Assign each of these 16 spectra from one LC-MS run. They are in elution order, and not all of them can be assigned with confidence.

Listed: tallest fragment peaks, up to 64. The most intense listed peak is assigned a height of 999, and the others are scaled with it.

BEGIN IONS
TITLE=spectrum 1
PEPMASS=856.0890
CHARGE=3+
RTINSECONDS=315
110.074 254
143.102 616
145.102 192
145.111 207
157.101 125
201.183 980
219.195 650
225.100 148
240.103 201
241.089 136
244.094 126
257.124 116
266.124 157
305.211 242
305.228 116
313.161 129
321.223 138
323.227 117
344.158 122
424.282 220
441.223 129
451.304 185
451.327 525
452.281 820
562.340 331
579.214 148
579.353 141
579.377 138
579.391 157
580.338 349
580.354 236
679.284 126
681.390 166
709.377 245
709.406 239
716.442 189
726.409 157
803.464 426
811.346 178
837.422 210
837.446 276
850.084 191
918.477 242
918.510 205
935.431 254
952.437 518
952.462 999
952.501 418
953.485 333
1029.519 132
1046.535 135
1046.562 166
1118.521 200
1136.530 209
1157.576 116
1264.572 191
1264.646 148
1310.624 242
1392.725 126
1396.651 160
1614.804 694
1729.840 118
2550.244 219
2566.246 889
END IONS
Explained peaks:
451.327  y1
803.464  y4
562.340  y2-NH3
110.074  imm H
918.510  y5
716.442  y3
1046.562  y6
579.377  y2
1029.519  b6-H2O
1157.576  y7-NH3
Best candidate: [+304.2054]-LQEEDQSQQQQDSHQK[+304.2054] with an M+2 precursor
Confidence: 65%
Next best: [+304.2054]-LQ[+0.9840]EEDQSQQQQDSHQK[+304.2054] with an M+1 precursor 10%; [+304.2054]-LQEEDQ[+0.9840]SQQQQDSHQK[+304.2054] with an M+1 precursor 5%; something unlisted 20%
The extra dalton could be deamidation or an isotope peak.

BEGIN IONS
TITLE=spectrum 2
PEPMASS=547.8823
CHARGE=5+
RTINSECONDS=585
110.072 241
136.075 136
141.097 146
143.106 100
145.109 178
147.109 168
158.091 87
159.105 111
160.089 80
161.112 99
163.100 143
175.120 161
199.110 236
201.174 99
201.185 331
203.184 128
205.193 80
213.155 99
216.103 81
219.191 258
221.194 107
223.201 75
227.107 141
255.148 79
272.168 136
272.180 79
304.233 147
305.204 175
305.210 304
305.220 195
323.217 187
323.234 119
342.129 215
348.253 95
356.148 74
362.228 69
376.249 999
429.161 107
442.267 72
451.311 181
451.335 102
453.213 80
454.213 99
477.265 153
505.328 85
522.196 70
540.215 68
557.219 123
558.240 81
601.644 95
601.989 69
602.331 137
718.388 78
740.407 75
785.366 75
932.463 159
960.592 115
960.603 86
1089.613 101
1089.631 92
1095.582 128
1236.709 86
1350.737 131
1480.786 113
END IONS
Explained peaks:
376.249  b1
305.210  intact tag
342.129  int(PED)
175.120  y1
932.463  b6
272.168  y2
1350.737  y8
557.219  int(PEDSQ)
960.592  y5
429.161  int(PEDS)
601.644  y12 3+
348.253  a1
1089.631  y6
158.091  y1-NH3
1236.709  y7
255.148  y2-NH3
740.407  y9 2+
356.148  int(PEE)
Best candidate: [+304.2054]-APEDSQPPEENFEQQK[+304.2054]PR with an M+1 precursor
Confidence: 98%
Calculated monoisotopic mass: 2733.3819 Da
Residues the ladder does not order: P2-Q6, P7-E9, Q14-K16

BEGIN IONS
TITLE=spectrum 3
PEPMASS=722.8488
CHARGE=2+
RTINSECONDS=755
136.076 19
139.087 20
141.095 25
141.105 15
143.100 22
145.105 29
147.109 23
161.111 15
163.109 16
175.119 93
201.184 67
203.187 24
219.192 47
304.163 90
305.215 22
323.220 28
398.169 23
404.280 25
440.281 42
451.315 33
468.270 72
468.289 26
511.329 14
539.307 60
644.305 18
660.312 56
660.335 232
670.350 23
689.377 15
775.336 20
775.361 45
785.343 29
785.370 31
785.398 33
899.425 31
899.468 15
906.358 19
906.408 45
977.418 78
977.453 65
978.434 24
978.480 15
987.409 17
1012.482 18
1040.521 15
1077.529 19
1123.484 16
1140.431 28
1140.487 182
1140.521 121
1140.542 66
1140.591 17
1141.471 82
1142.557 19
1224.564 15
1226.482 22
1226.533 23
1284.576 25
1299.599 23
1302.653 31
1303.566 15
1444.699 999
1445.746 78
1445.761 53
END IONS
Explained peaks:
1444.699  prec
660.335  y6
175.119  y1
304.163  y2
468.270  b1
977.453  y9
539.307  b2
775.361  y7
906.408  y8
440.281  a1
899.425  b6
785.370  b4
670.350  b3
305.215  intact tag
136.076  imm Y
Best candidate: [+304.2054]-YAMN[+0.9840]GGLEER
Confidence: 99%
Calculated monoisotopic mass: 1443.6971 Da
Residues the ladder does not order: L7-E8

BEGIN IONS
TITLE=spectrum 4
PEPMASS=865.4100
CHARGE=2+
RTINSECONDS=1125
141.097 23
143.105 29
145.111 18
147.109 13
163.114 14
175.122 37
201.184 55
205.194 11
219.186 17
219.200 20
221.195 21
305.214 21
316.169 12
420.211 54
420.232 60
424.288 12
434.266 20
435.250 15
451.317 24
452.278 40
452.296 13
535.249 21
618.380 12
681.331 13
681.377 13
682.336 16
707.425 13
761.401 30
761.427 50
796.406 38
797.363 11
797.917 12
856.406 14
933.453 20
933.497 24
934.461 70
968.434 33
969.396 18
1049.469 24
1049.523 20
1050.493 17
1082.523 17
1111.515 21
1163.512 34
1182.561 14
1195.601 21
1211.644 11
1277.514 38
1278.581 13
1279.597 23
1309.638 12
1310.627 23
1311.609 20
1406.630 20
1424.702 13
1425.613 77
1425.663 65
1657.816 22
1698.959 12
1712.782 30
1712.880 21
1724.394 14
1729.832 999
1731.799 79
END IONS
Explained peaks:
934.461  y9 isotope
761.427  y7
452.278  b1
175.122  y1
1163.512  y11
968.434  b6
535.249  y5
305.214  intact tag
933.453  y9
856.406  prec-NH3 2+
424.288  a1
1309.638  b9
316.169  y3-NH3
Best candidate: [+304.2054]-FNDDGDLIDSSAR with an M+1 precursor
Confidence: 35%
Next best: [+304.2054]-FN[+0.9840]DDGDLIDSSAR 30%; something unlisted 35%
The extra dalton could be deamidation or an isotope peak.

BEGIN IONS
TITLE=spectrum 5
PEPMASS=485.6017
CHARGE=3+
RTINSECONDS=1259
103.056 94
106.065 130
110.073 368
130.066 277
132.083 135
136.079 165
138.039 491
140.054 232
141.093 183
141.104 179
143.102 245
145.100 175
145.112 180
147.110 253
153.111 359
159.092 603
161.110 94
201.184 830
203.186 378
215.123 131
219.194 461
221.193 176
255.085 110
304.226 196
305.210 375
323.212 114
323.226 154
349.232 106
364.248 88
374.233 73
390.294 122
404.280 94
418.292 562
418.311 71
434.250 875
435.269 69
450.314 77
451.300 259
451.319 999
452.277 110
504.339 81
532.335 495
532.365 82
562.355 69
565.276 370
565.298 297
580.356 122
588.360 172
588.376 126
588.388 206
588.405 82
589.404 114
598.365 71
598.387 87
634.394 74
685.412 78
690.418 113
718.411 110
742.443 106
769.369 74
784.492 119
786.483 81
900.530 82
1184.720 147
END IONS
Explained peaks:
451.319  y1
434.250  b1
305.210  intact tag
565.298  b2
742.443  y4
598.387  y2
685.412  y3
Best candidate: [+304.2054]-EMFGSFK[+304.2054] with an M+1 precursor
Confidence: 99%
Calculated monoisotopic mass: 1452.7896 Da
Residues the ladder does not order: none

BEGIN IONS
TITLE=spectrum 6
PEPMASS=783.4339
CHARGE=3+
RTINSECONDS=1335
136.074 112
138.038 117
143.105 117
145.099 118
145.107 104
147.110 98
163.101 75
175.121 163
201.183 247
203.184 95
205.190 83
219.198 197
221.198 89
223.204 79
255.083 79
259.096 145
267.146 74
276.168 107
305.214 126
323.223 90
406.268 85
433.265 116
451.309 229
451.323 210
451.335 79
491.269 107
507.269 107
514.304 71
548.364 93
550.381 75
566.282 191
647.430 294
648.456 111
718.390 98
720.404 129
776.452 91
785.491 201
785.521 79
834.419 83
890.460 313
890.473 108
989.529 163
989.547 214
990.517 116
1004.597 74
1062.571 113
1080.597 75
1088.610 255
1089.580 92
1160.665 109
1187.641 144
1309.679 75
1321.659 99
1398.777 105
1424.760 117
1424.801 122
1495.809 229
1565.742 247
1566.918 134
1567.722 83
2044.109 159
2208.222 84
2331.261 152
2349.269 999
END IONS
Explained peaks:
647.430  y3
1088.610  b7
989.547  b6
451.323  y1
566.282  b2
305.214  intact tag
1160.665  y9
890.473  b5
406.268  b1
550.381  y2
Best candidate: [+304.2054]-TC[+57.0215]PLNVVVVGGN[+0.9840]GQPVK[+304.2054] with an M+1 precursor
Confidence: 45%
Next best: [+304.2054]-TC[+57.0215]PLNVVVVGGN[+0.9840]GQ[+0.9840]PVK[+304.2054] 40%; something unlisted 15%
The extra dalton could be deamidation or an isotope peak.

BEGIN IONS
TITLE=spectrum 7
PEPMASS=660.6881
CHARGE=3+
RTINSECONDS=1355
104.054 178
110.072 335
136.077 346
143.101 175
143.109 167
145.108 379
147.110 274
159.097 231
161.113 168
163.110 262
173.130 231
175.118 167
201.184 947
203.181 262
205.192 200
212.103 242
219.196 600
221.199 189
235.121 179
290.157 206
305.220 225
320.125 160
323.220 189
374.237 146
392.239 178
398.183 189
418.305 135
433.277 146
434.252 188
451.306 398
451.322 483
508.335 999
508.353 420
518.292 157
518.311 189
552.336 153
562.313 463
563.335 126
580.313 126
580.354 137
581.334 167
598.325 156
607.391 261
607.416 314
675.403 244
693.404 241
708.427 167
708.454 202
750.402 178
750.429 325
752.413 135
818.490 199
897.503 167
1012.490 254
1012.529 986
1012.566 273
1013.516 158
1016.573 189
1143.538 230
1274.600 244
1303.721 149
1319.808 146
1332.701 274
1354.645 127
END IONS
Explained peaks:
508.335  y2
1012.529  b7
451.322  y1
562.313  b3-H2O
750.429  b5
607.416  y3
675.403  b4-H2O
693.404  b4
708.454  y4
818.490  y5-H2O
392.239  b1
104.054  imm M
897.503  b6
320.125  int(GFD)
552.336  a3
1354.645  b10-H2O
580.313  b3
Best candidate: [+304.2054]-STSLGFDMQTVGK[+304.2054] with an M+1 precursor
Confidence: 98%
Calculated monoisotopic mass: 1978.0655 Da
Residues the ladder does not order: T2-S3, M8-Q9

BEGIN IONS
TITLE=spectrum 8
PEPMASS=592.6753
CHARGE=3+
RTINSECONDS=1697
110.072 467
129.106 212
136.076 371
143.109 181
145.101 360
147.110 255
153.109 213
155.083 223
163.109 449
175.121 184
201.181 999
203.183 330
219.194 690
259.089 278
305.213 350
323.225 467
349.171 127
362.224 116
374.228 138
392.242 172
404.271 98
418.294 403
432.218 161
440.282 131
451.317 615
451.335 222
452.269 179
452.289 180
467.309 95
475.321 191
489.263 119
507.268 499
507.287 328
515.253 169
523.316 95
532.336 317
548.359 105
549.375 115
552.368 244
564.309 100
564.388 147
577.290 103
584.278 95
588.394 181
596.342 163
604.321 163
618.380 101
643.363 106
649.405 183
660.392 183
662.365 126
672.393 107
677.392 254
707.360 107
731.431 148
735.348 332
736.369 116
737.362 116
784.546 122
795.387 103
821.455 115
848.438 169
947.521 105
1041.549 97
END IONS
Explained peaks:
451.317  y1
507.268  b2
136.076  imm Y
305.213  intact tag
552.368  y2
392.242  b1
848.438  b5
604.321  b3
489.263  b2-H2O
947.521  b6
Best candidate: [+304.2054]-SDPMLVLYTK[+304.2054] with an M+1 precursor
Confidence: 99%
Calculated monoisotopic mass: 1774.0160 Da
Residues the ladder does not order: M4-L5, L7-Y8

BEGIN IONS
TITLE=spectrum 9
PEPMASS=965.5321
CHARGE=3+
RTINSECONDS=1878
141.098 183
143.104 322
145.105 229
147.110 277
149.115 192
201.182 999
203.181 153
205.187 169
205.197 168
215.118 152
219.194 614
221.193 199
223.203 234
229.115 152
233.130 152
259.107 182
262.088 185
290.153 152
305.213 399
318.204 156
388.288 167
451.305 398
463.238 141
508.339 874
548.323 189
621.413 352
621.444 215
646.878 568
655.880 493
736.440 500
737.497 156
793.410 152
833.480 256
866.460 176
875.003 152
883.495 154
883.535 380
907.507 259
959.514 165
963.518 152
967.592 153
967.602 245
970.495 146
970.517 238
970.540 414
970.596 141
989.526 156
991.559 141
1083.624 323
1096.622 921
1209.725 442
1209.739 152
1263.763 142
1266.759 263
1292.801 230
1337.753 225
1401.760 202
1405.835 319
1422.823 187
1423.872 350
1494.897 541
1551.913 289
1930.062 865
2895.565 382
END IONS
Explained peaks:
305.213  intact tag
1423.872  b7
1083.624  y6
1405.835  b7-H2O
1292.801  b6
Best candidate: [+304.2054]-AIEELK[+304.2054]MEQEESRM[+15.9949]LK[+304.2054] with an M+2 precursor
Confidence: 15%
Next best: [+304.2054]-AIEELK[+304.2054]MEQEESRM[+15.9949]IK[+304.2054] with an M+2 precursor 15%; [+304.2054]-TAC[+57.0215]SYMK[+304.2054]VK[+304.2054]FEEGK[+304.2054] 10%; something unlisted 60%

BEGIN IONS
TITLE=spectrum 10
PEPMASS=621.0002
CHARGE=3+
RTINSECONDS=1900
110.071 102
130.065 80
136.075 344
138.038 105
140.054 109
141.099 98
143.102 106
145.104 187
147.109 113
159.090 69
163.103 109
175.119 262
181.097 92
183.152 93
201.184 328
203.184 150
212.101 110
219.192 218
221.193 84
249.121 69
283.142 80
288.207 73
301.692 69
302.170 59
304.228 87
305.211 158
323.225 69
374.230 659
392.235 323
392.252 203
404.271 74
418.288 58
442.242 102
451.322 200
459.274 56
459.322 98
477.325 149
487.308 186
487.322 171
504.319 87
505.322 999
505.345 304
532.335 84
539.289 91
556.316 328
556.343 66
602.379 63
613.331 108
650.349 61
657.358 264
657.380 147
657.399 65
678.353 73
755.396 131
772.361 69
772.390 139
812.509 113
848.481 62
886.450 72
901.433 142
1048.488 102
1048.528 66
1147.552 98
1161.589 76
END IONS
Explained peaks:
505.322  b2
556.316  y5
657.358  y6
175.119  y1
392.252  b1
487.322  b2-H2O
305.211  intact tag
477.325  a2
901.433  y8
772.390  y7
812.509  b5
1048.488  y9
442.242  y4-NH3
539.289  y5-NH3
1161.589  y10
678.353  y12 2+
602.379  b3
459.274  y4
Best candidate: [+304.2054]-SLPPLFEDTPNAVR with an M+1 precursor
Confidence: 99%
Calculated monoisotopic mass: 1859.0096 Da
Residues the ladder does not order: N11-V13

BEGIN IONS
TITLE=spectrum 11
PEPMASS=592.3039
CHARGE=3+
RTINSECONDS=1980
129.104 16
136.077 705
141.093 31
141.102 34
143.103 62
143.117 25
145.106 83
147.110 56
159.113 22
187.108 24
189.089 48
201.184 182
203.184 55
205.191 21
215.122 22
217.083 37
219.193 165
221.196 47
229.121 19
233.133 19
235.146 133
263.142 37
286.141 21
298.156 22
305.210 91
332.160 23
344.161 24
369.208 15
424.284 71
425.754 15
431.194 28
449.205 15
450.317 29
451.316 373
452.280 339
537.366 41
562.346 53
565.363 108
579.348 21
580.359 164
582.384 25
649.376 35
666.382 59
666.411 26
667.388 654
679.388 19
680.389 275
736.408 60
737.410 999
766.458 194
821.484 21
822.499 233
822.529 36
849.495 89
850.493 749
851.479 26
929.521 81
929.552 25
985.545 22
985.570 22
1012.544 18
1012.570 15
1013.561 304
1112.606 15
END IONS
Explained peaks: nothing assigned
Best candidate: none found

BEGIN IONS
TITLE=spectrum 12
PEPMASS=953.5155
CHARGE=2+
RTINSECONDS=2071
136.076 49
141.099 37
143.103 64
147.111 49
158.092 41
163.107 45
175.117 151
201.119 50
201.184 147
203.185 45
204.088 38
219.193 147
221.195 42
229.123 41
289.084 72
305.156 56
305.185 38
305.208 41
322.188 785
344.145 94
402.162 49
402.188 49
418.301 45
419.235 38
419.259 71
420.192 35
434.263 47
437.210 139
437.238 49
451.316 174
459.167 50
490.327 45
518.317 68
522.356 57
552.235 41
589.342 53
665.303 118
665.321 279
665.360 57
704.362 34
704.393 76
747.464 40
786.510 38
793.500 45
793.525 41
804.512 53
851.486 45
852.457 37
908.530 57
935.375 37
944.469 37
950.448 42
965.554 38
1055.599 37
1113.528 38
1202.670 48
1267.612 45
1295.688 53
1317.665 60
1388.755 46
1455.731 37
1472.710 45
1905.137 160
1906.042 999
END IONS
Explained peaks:
1906.042  prec
451.316  y1
704.393  b4
419.259  b1
518.317  b2
522.356  y2
908.530  y6
1202.670  y8
1388.755  y10
793.500  y5
1267.612  b9-H2O
490.327  a2
1055.599  y7
1455.731  b11
Best candidate: [+304.2054]-NVADFFDATVAK[+304.2054]
Confidence: 90%
Calculated monoisotopic mass: 1905.0457 Da
Termini: one end was not made by the enzyme
Residues the ladder does not order: A3-D4, A8-V10

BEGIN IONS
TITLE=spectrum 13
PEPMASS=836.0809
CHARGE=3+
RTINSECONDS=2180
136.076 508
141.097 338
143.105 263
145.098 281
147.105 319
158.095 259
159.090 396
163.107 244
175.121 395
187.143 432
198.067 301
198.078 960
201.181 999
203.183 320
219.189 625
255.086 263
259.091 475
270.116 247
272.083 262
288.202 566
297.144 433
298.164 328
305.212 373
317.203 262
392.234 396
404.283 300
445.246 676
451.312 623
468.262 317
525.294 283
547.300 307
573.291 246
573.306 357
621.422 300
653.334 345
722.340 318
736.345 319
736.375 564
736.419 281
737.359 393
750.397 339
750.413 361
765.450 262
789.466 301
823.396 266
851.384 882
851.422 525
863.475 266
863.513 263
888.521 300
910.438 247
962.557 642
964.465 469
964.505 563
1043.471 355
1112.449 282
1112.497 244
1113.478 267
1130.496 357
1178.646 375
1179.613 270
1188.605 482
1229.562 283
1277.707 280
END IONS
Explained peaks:
851.384  y8
445.246  y4
736.375  y7
136.076  imm Y
964.465  y9
392.234  b1
175.121  y1
305.212  intact tag
573.306  y6
1130.496  b9
1043.471  b8
653.334  b4
1229.562  b10
1277.707  y12
823.396  b6-H2O
158.095  y1-NH3
910.438  b7-H2O
1112.497  b9-H2O
Best candidate: [+304.2054]-SSSSSTSDSVVTLLDYGAGNVR
Confidence: 90%
Calculated monoisotopic mass: 2505.2501 Da
Termini: one end was not made by the enzyme
Residues the ladder does not order: S5-D8, V11-L13, G17-A18, G19-V21

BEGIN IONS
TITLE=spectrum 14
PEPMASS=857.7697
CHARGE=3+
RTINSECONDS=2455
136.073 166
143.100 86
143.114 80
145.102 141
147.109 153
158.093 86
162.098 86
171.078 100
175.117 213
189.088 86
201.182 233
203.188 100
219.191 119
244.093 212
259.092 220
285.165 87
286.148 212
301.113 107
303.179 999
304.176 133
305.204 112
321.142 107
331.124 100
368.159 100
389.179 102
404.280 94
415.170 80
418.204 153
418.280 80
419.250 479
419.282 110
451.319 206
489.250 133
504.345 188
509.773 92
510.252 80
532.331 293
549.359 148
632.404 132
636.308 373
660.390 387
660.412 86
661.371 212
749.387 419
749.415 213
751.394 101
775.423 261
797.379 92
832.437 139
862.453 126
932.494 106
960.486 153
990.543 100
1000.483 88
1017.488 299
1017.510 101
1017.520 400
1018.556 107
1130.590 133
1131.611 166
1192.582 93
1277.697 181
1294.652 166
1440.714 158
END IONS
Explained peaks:
303.179  y2
419.250  b1
749.387  y6
1017.520  b7
660.390  b3
636.308  y5
532.331  b2
775.423  b4
175.117  y1
244.093  int(QN[+0.9840])
286.148  y2-NH3
504.345  a2
1277.697  b9
1440.714  y12
960.486  b6
418.204  y3
832.437  b5
489.250  y4
1130.590  b8
632.404  a3
301.113  int(QN[+0.9840]G)
990.543  y8
331.124  int(SDQ)
1192.582  y10
797.379  y14-NH3 2+
1000.483  b7-NH3
285.165  y2-H2O
158.093  y1-NH3
Best candidate: [+304.2054]-NLQN[+0.9840]GQGLFTSDQILFADQR with an M+1 precursor
Confidence: 90%
Calculated monoisotopic mass: 2569.3079 Da
Residues the ladder does not order: S11-D12, Q13-I14

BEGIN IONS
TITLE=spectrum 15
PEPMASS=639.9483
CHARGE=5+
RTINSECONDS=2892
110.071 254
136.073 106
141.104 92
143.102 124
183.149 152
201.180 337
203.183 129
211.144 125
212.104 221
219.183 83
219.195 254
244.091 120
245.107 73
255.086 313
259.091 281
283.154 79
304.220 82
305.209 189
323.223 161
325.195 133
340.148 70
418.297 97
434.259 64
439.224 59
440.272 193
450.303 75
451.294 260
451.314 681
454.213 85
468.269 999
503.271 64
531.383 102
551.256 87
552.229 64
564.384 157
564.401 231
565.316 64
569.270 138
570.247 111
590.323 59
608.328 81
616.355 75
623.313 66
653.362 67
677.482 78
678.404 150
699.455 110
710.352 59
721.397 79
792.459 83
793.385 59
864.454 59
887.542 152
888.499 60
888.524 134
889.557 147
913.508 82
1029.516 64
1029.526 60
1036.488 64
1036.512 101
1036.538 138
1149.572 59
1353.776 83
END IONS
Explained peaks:
468.269  b1
451.314  y1
564.401  y2
440.272  a1
305.209  intact tag
678.404  b3
889.557  y5-NH3
1036.538  b6
136.073  imm Y
792.459  b4
677.482  y3
565.316  b2
439.224  int(PNIN)
Best candidate: [+304.2054]-YPLNEDLLTDTPNINEAATQLIK[+304.2054] with an M+1 precursor
Confidence: 80%
Next best: [+304.2054]-YPLNEDLLTDTPNIN[+0.9840]EAATQLIK[+304.2054] 5%; something unlisted 15%
The extra dalton could be deamidation or an isotope peak.

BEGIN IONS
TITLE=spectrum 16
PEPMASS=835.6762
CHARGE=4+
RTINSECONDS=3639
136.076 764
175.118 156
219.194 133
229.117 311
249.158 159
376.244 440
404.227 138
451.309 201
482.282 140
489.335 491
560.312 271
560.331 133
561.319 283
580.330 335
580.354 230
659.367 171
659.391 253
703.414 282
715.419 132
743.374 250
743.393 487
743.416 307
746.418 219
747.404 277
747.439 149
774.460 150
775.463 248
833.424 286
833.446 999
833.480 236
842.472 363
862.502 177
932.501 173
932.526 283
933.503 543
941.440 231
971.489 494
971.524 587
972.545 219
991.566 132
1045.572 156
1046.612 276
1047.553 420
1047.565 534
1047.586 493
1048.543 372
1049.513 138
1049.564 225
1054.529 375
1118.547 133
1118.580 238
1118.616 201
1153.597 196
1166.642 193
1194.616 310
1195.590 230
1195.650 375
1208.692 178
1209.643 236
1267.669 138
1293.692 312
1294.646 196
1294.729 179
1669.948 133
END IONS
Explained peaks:
136.076  imm Y
971.524  b6
743.393  b4
1054.529  y9
842.472  b5
580.330  b3
1118.580  b7
941.440  y8
1153.597  y10
175.118  y1
482.282  y4
Best candidate: [+304.2054]-GFAYVEFVEVEAVQEALVLNESELHGR with an M+1 precursor
Confidence: 85%
Next best: something unlisted 15%
Calculated monoisotopic mass: 3337.7137 Da
Residues the ladder does not order: G1-A3, V8-L17, N20-E23, L24-G26

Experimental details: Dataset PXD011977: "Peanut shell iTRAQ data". Sample source (organism): Arachis hypogaea. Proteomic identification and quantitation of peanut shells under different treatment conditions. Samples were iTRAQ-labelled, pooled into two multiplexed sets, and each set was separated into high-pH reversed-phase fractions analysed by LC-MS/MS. The sample: run type: fraction series; material: shell; extract: high-pH reversed-phase peptide fraction; itraq channels: mixed treatment conditions. The sample was digested using trypsin. Acquired on TripleTOF 5600.